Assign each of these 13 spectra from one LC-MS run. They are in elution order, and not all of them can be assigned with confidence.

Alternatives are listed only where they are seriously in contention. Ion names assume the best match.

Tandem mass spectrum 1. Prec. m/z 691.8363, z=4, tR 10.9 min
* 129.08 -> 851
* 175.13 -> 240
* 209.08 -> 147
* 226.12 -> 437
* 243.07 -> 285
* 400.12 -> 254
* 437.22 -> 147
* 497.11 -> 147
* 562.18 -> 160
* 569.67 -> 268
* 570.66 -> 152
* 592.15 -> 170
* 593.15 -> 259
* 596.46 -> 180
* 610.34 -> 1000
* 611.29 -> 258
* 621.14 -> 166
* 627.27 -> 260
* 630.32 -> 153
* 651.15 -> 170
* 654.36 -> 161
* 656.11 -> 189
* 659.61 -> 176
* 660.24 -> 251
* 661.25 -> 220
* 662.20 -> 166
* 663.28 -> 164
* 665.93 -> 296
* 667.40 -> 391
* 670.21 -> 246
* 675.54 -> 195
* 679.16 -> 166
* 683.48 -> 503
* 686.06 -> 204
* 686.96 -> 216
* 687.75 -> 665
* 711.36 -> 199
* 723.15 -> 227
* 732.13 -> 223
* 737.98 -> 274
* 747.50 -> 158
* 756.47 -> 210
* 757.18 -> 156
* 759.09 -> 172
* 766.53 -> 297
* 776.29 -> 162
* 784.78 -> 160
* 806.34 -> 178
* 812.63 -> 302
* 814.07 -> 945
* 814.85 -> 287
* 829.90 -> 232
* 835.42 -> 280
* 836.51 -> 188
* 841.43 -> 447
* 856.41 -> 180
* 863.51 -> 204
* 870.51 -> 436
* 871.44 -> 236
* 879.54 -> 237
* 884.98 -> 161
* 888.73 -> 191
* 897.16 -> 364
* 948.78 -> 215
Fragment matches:
175.13 y1 +R
400.12 y3 +PQ
610.34 y5 +PL
756.47 y14 2+
870.51 y16 2+ +LN(+0.98)
812.63 y23 3+
841.43 y24 3+ +S
243.07 b2 +NQ
897.16 b9
569.67 b11 2+ or y10 2+
814.07 y15 2+ or b16 2+
611.29 y5 isotope
Top hit: NQSHMGGANKLN(+0.98)GDSNANTNKPLPQR, very likely
Modifications: deamidation on N12 | Monoisotopic mass: 2763.3107 Da | Share of listed intensity explained: 29% | Organism: Drosophila melanogaster

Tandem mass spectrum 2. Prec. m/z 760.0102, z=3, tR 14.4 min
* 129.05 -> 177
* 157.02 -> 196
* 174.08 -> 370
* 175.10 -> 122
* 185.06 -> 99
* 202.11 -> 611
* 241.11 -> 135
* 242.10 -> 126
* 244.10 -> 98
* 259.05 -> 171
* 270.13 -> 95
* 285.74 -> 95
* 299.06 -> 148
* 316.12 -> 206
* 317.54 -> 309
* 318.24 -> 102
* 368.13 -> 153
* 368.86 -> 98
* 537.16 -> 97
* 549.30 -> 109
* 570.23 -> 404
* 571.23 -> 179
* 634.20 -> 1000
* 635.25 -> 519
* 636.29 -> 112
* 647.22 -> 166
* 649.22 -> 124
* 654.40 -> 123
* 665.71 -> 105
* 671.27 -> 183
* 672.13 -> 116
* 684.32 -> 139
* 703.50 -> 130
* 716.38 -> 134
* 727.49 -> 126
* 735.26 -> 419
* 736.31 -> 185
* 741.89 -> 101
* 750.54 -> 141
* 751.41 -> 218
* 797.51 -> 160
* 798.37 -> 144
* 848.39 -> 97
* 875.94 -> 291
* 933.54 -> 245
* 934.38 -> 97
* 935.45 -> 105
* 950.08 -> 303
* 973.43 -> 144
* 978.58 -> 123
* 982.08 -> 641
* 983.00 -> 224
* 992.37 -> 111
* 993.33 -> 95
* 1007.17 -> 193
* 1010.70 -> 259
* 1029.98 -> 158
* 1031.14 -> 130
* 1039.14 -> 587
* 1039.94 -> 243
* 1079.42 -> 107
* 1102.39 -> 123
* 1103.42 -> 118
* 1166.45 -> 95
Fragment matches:
175.10 y1 +R
537.16 y4 +TM(+15.99)N
634.20 y5 +P
317.54 y5 2+
735.26 y6 +T
368.13 y6 2+
848.39 y7 +L
935.45 y8 +S
992.37 y9 +G
1079.42 y10 +S
1166.45 y11 +S
875.94 y16 2+
933.54 y17 2+ +N(+0.98)
982.08 y18 2+ +P
1010.70 y19 2+ +G
1039.14 y20 2+ +G
202.11 b2 +NS
259.05 b3 +G
316.12 b4 +G
684.32 b8
157.02 y1-H2O
241.11 b3-H2O
299.06 b4-NH3
174.08 a2
635.25 y5 isotope
736.31 y6 isotope
Top hit: NSGGPN(+0.98)GVYHQSSGSLTPTM(+15.99)NR, near certain
Modifications: deamidation on N6 and oxidation on M20 | Monoisotopic mass: 2277.0080 Da | Share of listed intensity explained: 57% | Organism: Drosophila melanogaster

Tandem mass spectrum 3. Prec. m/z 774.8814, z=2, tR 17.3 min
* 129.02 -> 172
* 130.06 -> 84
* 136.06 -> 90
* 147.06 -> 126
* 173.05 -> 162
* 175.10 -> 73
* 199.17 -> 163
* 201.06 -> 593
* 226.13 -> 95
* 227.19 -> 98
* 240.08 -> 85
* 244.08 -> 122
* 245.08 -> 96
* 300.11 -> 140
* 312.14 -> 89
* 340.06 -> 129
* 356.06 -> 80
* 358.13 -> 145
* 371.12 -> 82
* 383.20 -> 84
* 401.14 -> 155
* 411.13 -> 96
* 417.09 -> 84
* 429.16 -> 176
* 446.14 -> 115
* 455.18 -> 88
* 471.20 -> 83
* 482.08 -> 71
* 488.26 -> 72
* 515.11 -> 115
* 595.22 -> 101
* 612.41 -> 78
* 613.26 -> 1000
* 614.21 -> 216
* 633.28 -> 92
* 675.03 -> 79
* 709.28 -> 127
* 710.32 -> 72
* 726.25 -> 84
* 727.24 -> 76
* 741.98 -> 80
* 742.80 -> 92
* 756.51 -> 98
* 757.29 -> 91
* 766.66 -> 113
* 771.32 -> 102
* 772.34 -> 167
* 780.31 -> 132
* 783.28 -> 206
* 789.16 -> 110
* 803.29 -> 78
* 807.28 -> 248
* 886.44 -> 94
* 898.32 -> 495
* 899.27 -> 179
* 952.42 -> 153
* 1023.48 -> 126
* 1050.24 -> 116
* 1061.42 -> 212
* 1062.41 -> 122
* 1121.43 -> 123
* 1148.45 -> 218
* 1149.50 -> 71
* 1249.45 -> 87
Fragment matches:
147.06 y1 +K
429.16 y4 +GPQ
613.26 y6 +PS
726.25 y7 +I
783.28 y8 +G
898.32 y9 +N(+0.98)
1061.42 y10 +Y
1148.45 y11 +S
1249.45 y12 +T
675.03 y13 2+ +V
201.06 b2 +AE
300.11 b3 +V
401.14 b4 +T
488.26 b5 +S
129.02 y1-H2O
411.13 y4-H2O
595.22 y6-H2O
709.28 y7-NH3
633.28 b6-H2O
173.05 a2
383.20 b4-H2O or y8-H2O 2+
136.06 imm Y
614.21 y6 isotope
710.32 y7-NH3 isotope
899.27 y9 isotope
1062.41 y10 isotope
Top hit: AEVTSYN(+0.98)GIPSGPQK, very likely; alternatively AEVTSYN(+0.98)GIPSGQPK, long shot
Modifications: deamidation on N7 | Monoisotopic mass: 1547.7468 Da | Share of listed intensity explained: 56% | Organism: Drosophila melanogaster

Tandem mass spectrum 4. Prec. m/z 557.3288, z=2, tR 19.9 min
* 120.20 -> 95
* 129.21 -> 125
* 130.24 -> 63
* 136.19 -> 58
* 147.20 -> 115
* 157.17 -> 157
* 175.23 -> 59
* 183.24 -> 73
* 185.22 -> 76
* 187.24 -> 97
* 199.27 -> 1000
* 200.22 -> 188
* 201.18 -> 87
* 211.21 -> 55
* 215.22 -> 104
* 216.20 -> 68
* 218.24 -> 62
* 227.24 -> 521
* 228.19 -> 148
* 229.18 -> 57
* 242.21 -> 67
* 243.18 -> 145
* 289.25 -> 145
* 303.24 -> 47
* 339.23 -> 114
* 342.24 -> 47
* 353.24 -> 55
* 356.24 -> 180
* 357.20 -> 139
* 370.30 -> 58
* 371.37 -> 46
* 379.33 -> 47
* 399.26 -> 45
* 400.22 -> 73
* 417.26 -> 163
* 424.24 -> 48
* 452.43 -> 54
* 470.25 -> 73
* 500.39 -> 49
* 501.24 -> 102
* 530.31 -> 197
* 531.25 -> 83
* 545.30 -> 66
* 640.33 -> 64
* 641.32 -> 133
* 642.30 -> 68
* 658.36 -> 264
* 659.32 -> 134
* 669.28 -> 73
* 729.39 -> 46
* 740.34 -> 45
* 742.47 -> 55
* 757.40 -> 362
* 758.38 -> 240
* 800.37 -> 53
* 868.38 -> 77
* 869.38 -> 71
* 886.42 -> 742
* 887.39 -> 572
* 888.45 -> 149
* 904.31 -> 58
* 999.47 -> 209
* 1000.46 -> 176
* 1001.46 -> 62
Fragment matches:
147.20 y1 +K
218.24 y2 +A
289.25 y3 +A
417.26 y4 +Q
530.31 y5 +L
501.24 y9 2+
227.24 b2 +IL
356.24 b3 +E
129.21 y1-H2O
399.26 y4-H2O
400.22 y4-NH3
199.27 a2
531.25 y5 isotope
Top hit: ILEVQ(+0.98)LQAAK, toss-up

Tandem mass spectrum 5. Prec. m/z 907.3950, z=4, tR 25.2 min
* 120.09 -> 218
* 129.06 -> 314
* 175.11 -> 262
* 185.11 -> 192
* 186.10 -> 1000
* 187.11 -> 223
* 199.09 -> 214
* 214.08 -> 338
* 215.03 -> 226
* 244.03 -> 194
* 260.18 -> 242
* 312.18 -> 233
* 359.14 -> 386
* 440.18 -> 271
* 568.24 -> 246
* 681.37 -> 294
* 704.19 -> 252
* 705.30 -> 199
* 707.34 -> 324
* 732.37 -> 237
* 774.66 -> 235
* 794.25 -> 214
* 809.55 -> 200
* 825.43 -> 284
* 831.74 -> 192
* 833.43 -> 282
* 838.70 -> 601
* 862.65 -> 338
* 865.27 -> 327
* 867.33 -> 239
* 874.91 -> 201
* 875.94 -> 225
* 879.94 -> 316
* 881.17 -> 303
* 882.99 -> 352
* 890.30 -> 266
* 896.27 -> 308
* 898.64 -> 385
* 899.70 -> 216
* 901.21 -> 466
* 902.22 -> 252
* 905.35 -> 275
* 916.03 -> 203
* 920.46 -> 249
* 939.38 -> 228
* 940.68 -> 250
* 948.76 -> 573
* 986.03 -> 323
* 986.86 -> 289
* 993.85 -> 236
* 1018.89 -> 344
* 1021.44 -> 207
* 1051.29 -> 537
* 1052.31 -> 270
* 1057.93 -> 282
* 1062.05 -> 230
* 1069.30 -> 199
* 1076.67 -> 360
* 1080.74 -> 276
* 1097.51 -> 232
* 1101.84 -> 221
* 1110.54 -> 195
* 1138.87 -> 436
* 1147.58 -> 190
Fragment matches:
175.11 y1 +R
312.18 y2 +H
440.18 y3 +Q
568.24 y4 +Q
681.37 y5 +L
882.99 y14 2+
939.38 y15 2+ +I
1110.54 y19 2+
862.65 y23 3+
948.76 y25 3+ +EE
1138.87 y30 3+
214.08 b2 +NV
186.10 a2
Top hit: NVDQDVLEEGNGHGDAVIDGDDYEEQ(+0.98)MLQQHR, toss-up; alternatively NVDQDVLEEGN(+0.98)GHGDAVIDGDDYEEQMLQQHR, long shot

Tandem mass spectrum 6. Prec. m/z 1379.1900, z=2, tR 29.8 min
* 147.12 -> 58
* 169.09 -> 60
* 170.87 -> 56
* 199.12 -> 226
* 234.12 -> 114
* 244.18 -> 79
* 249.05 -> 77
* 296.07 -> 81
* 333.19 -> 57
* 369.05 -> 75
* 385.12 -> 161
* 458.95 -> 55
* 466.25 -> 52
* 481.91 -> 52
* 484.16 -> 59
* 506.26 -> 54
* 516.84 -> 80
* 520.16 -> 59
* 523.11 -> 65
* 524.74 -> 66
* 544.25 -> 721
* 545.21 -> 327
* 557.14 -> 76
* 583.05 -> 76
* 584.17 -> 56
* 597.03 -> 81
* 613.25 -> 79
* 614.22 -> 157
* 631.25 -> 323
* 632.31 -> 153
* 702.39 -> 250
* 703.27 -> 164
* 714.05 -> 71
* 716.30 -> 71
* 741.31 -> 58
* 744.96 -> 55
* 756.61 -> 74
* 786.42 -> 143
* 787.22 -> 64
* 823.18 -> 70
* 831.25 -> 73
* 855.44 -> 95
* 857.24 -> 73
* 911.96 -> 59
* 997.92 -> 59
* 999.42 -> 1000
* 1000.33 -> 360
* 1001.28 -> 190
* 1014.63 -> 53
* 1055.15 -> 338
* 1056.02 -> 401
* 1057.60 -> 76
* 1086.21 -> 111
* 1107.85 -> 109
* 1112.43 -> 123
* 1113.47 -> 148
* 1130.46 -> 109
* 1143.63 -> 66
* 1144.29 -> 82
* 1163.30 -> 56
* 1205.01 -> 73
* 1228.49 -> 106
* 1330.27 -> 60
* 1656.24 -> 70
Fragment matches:
147.12 y1 +K
234.12 y2 +S
333.19 y3 +V
703.27 y7
1113.47 y11
1228.49 y12 +D
199.12 b2 +VV
716.30 b7
831.25 b8 +D
614.22 y6-H2O
385.12 a4
Top hit: VVLTTSDDQDQTLLDLPAEASPN(+0.98)VSK, likely; alternatively VVLTTSDDQDQ(+0.98)TLLDLPAEASPNVSK, long shot; alternatively VVLTTSDDQ(+0.98)DQTLLDLPAEASPNVSK, long shot
Organism: Drosophila melanogaster

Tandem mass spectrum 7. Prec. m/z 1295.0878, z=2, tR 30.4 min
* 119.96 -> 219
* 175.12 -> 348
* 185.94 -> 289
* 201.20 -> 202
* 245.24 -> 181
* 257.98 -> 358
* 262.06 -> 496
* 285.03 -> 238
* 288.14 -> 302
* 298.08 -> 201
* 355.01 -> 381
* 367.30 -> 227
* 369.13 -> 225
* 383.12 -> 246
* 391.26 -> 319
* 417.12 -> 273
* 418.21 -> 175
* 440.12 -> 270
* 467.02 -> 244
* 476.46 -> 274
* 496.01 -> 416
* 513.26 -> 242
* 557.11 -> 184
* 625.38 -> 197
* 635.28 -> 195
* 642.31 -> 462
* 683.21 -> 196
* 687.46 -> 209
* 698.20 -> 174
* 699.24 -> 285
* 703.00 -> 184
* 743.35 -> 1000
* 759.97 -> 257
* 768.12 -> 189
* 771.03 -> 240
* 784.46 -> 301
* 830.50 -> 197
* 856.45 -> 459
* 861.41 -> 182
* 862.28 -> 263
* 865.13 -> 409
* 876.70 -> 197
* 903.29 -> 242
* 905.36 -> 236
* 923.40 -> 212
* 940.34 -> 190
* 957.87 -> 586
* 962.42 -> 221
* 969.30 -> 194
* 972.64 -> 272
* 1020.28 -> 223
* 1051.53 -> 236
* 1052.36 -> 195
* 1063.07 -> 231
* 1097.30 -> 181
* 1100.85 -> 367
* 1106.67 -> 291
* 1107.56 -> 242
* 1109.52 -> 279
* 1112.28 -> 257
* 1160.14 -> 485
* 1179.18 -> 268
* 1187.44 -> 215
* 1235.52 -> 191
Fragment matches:
175.12 y1 +R
288.14 y2 +L
417.12 y3 +E
642.31 y5 +PQ
743.35 y6 +T
856.45 y7 +I
1106.67 y9 +HL
865.13 y14 2+
957.87 y16 2+ +GQ
861.41 b8
257.98 b2-H2O
1107.56 y9 isotope
Top hit: C(+57.02)DDIGN(+0.98)GQNYDVMHLITPQELR, likely; alternatively C(+57.02)DDIGNGQ(+0.98)NYDVMHLITPQELR, long shot
Organism: Drosophila melanogaster

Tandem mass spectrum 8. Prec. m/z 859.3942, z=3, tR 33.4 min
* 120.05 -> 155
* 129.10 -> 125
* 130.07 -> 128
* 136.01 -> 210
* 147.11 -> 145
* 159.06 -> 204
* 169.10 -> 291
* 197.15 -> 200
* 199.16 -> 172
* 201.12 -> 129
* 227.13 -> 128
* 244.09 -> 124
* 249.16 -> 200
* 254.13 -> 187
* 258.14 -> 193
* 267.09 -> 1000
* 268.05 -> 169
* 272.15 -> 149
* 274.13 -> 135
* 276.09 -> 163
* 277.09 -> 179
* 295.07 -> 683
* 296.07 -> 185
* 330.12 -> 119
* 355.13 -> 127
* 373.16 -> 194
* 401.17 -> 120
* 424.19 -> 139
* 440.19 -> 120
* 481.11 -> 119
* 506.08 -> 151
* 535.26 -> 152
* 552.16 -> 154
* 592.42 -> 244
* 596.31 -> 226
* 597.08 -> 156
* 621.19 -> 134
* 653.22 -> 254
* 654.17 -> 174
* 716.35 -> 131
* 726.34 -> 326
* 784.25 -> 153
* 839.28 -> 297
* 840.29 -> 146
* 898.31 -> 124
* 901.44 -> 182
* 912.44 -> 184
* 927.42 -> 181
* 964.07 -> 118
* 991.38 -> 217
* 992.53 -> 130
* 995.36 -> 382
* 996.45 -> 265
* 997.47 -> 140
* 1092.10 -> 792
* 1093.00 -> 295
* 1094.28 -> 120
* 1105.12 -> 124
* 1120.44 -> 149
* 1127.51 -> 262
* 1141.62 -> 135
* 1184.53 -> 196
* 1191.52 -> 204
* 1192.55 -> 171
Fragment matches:
147.11 y1 +K
276.09 y2 +E
506.08 y4 +DD
621.19 y5 +N(+0.98)
784.25 y6 +Y
898.31 y7 +N
927.42 y16 2+
1092.10 y19 2+ +PTM
1141.62 y20 2+ +V
295.07 b2 +MY
592.42 b5 +VPT
129.10 y1-H2O
258.14 y2-H2O
373.16 y3-H2O
277.09 b2-H2O
267.09 a2
120.05 imm F
136.01 imm Y
Top hit: MYVPTMIFGHLLTSSNYN(+0.98)DDEK, very likely
Modifications: deamidation on N18 | Monoisotopic mass: 2575.1611 Da | Share of listed intensity explained: 37% | Organism: Drosophila melanogaster

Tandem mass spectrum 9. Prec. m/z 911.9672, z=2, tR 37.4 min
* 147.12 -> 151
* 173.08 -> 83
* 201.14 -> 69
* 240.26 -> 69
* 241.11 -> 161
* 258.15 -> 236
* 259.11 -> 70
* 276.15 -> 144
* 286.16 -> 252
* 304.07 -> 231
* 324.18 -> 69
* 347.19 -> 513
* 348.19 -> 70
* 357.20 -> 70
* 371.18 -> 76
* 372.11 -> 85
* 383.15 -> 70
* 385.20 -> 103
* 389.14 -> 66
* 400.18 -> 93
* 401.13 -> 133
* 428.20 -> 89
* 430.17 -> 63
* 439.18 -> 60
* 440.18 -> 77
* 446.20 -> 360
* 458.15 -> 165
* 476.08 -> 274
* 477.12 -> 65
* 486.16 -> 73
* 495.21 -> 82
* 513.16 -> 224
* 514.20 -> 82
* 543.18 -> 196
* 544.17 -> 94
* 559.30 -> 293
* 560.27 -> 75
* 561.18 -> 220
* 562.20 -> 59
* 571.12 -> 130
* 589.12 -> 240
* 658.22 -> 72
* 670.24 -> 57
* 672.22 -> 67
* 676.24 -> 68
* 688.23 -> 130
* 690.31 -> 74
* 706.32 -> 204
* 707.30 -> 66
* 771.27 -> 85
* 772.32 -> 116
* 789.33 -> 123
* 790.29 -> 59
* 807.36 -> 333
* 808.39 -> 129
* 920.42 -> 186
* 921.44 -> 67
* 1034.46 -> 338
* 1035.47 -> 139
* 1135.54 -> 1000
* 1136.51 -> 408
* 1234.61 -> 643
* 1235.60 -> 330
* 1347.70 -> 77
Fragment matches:
147.12 y1 +K
276.15 y2 +E
347.19 y3 +A
446.20 y4 +V
559.30 y5 +L
706.32 y6 +F
807.36 y7 +T
920.42 y8 +L
1034.46 y9 +N
1135.54 y10 +T
1234.61 y11 +V
1347.70 y12 +I
173.08 b2 +DG
304.07 b3 +M
476.08 b5 +N(+0.98)G
589.12 b6 +I
688.23 b7 +V
258.15 y2-H2O
428.20 y4-H2O
286.16 b3-H2O
401.13 b4-H2O
458.15 b5-H2O
571.12 b6-H2O
670.24 b7-H2O
771.27 b8-H2O
772.32 b8-NH3
561.18 a6
789.33 b8 or y7-H2O
477.12 b5 isotope
560.27 y5 isotope
707.30 y6 isotope
808.39 y7 isotope
921.44 y8 isotope
1035.47 y9 isotope
1136.51 y10 isotope
1235.60 y11 isotope
Top hit: DGMN(+0.98)GIVTNLTFLVAEK, very likely
Modifications: deamidation on N4 | Monoisotopic mass: 1821.9183 Da | Share of listed intensity explained: 77% | Organism: Drosophila melanogaster

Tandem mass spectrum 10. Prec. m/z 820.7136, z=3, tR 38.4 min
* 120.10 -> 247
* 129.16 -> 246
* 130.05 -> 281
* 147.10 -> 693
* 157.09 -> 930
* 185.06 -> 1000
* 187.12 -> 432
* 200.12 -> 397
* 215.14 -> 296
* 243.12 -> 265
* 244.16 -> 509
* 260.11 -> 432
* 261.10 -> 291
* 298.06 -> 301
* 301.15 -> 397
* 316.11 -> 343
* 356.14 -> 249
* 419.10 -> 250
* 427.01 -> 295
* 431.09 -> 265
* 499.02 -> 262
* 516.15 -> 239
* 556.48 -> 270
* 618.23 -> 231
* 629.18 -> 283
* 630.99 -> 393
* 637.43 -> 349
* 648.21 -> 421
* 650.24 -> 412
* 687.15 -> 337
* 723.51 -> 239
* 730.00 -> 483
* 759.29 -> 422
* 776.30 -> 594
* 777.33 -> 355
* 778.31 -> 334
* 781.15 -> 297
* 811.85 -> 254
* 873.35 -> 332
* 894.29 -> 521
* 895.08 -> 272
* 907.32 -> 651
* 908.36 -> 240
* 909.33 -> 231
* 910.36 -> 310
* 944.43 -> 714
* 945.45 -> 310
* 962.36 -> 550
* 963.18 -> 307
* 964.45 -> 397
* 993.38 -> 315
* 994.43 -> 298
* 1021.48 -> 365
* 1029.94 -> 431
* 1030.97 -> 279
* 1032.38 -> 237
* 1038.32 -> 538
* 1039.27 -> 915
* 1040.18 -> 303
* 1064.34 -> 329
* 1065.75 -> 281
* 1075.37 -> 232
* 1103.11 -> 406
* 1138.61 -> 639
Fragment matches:
147.10 y1 +K
260.11 y2 +I
648.21 y5 +MEQ
776.30 y6 +Q
907.32 y7 +M
1038.32 y8 +M
629.18 y10 2+ +SM
910.36 y15 2+
1039.27 y17 2+ +QE
1103.11 y18 2+ +Q
1138.61 y19 2+ +A
185.06 b2 +AL
962.36 b9
1075.37 b10 +L
130.05 y1-NH3
243.12 y2-NH3
637.43 b12-H2O 2+
157.09 a2
356.14 a4
908.36 y7 isotope
963.18 b9 isotope
Top hit: ALAQQEDALLESMMMQMEQIK with a sodium ion in place of a proton (+21.982 Da); the site is not settled, very likely
Organism: Drosophila melanogaster

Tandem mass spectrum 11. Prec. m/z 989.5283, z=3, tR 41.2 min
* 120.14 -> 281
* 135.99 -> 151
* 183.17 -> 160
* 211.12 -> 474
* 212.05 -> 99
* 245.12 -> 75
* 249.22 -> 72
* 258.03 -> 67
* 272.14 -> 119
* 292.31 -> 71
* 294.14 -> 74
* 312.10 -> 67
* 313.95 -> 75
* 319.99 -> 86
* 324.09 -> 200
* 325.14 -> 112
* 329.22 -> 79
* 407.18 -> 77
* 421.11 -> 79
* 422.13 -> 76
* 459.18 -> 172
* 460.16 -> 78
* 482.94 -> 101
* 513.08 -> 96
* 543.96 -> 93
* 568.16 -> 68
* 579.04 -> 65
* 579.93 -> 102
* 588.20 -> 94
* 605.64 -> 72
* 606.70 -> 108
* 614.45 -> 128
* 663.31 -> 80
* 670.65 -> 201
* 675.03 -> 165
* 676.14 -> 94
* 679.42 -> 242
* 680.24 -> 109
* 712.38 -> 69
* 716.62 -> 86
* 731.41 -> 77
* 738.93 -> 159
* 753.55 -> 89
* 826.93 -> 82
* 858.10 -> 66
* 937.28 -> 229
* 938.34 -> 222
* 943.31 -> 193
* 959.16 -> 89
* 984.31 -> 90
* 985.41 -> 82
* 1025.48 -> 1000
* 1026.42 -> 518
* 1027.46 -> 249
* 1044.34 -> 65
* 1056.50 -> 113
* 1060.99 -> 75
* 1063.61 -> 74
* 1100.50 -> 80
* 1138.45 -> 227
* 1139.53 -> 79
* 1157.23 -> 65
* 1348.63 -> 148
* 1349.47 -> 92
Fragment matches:
588.20 y5
1025.48 y9
513.08 y9 2+
1138.45 y10 +L
1348.63 y12 +PL
675.03 y12 2+
731.41 y13 2+ +L
258.03 b3 +SIG
937.28 b10
1100.50 b11 +Y
679.42 b13 2+ +QE
858.10 b16 2+ +FLP
568.16 a7
459.18 y4 or b6
120.14 imm F
135.99 imm Y
1026.42 y9 isotope
1139.53 y10 isotope
1349.47 y12 isotope
Top hit: SIGGGSHDLLYQEFLPLLPNLLEGLNR as its M+1 isotope, likely; alternatively SIGGGSHDLLYQ(+0.98)EFLPLLPNLLEGLNR, long shot

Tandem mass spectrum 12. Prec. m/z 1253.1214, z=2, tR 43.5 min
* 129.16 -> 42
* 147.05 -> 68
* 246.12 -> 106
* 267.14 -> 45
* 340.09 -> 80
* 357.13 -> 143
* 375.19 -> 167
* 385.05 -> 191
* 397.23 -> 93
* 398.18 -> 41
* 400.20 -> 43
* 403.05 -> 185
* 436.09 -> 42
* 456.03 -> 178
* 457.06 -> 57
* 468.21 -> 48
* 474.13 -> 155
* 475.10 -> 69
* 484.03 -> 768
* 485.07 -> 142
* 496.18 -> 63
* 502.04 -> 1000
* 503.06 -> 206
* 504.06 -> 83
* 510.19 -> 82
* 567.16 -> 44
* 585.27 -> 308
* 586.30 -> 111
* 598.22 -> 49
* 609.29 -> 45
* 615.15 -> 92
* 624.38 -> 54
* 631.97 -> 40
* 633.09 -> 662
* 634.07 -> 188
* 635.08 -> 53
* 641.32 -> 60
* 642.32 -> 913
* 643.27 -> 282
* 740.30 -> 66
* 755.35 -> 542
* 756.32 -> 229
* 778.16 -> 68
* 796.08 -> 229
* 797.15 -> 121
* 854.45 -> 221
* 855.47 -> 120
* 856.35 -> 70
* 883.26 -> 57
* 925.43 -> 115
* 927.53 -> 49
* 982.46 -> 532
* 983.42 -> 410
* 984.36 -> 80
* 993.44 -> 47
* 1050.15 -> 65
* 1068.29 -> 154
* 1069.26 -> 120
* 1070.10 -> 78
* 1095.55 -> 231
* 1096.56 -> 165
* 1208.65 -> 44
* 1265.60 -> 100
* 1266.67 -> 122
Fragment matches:
147.05 y1 +K
246.12 y2 +V
375.19 y3 +E
585.27 y5 +PI
642.32 y6 +G
755.35 y7 +L
854.45 y8 +V
925.43 y9 +A
982.46 y10 +G
1095.55 y11 +I
1208.65 y12 +L
1265.60 y13 +G
403.05 b4
502.04 b5 +V
633.09 b6 +M
796.08 b7 +Y
883.26 b8 +S
1068.29 b10 +QG
357.13 y3-H2O
567.16 y5-H2O
385.05 b4-H2O
484.03 b5-H2O
615.15 b6-H2O
778.16 b7-H2O
1050.15 b10-H2O
474.13 a5
485.07 b5-H2O isotope
503.06 b5 isotope
586.30 y5 isotope
634.07 b6 isotope
643.27 y6 isotope
756.32 y7 isotope
797.15 b7 isotope
855.47 y8 isotope
983.42 y10 isotope
1069.26 b10 isotope
1096.56 y11 isotope
Top hit: C(+39.99)DGSVMYSQGATGLIGAVLGPIEVK, likely

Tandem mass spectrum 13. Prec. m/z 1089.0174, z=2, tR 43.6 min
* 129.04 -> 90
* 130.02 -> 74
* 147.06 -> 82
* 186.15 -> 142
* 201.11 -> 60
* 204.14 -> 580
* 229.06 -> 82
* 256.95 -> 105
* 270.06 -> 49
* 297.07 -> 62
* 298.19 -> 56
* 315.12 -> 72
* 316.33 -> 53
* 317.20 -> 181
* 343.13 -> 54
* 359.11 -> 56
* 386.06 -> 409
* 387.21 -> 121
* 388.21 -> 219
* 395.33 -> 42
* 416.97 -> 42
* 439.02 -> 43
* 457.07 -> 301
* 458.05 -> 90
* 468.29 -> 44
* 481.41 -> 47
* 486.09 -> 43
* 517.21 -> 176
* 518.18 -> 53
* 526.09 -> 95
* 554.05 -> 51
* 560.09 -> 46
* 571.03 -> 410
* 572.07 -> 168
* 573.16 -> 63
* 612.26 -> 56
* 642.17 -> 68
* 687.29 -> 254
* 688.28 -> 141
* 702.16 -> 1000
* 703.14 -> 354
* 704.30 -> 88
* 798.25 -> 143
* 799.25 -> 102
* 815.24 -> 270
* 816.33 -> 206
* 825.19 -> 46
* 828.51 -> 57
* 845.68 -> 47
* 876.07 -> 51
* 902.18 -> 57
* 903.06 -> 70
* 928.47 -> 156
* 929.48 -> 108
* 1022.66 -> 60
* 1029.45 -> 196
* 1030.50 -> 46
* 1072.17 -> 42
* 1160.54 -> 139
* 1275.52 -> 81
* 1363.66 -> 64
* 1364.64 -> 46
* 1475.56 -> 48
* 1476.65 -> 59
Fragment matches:
147.06 y1 +K
204.14 y2 +G
317.20 y3 +I
388.21 y4 +A
517.21 y5 +E
687.29 y7 +GI
928.47 y9 +LQ
1029.45 y10 +T
1160.54 y11 +M
1275.52 y12 +D
1475.56 y14 +LS
256.95 b2 +C(+39.99)I
386.06 b3 +E
457.07 b4 +A
571.03 b5 +N
702.16 b6 +M
815.24 b7 +L
902.18 b8 +S
129.04 y1-H2O
612.26 y6-H2O
439.02 b4-H2O
554.05 b5-NH3
798.25 b7-NH3
229.06 a2
387.21 b3 isotope
458.05 b4 isotope
518.18 y5 isotope
572.07 b5 isotope
688.28 y7 isotope
703.14 b6 isotope
929.48 y9 isotope
1030.50 y10 isotope
Top hit: C(+39.99)IEANMLSDMTLQGIEAIGK, likely

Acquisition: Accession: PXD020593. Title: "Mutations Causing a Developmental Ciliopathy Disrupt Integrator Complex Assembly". Organisms in this study: Drosophila melanogaster and Homo sapiens. Enzymatic digestion was performed using trypsin. Mass spectrometer: Orbitrap Fusion. Low-resolution MS/MS; allow 0.5 m/z on fragment masses.